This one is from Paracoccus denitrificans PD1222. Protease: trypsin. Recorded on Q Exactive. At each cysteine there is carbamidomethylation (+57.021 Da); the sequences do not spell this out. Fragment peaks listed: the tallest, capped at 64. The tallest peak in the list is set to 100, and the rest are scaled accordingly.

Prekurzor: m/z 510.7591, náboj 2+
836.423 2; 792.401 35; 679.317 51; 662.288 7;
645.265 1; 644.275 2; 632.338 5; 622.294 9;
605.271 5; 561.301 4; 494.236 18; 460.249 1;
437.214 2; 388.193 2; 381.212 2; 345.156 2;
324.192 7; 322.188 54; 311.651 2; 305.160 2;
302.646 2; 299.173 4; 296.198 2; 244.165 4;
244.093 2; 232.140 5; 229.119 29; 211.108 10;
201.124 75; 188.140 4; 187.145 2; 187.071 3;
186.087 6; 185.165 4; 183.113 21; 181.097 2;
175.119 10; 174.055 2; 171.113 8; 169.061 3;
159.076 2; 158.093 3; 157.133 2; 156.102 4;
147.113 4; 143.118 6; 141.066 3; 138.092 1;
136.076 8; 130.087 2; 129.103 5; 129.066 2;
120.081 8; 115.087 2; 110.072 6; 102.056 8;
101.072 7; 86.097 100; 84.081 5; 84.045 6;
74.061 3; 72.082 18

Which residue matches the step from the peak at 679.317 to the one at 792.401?
For a gap of 113.084, the match is leucine or isoleucine (L/I), with residue mass 113.084.

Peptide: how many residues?
The peptide is 9 residues long.

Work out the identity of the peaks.
72.082 [imm. V] | 84.045 [imm. E-H2O] | 86.097 [imm. L/I] | 101.072 [imm. Q] | 102.056 [a1] | 120.081 [imm. F] | 143.118 [internal LG-CO] | 158.093 [y1-NH3] | 171.113 [internal LG] | 175.119 [y1] | 186.087 [internal GQ] | 201.124 [a2] | 211.108 [b2-H2O] | 229.119 [b2] | 299.173 [internal LGQ] | 302.646 [y5-H2O²⁺] | 305.160 [y2-NH3] | 311.651 [y5²⁺] | 322.188 [y2] | 324.192 [b3-H2O] | 381.212 [b4-H2O] | 388.193 [y7-NH3²⁺] | 437.214 [y3] | 494.236 [y4] | 605.271 [y5-NH3] | 622.294 [y5] | 662.288 [y6-NH3] | 679.317 [y6] | 792.401 [y7]

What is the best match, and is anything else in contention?
EVLGQGDFR (99%)

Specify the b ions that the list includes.
b2.

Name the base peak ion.
The peak at m/z 86.097 belongs to imm. L/I, i.e. the immonium ion of leucine or isoleucine.

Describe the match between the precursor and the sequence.
Error 0.0 ppm vs. calculated m/z 510.7591.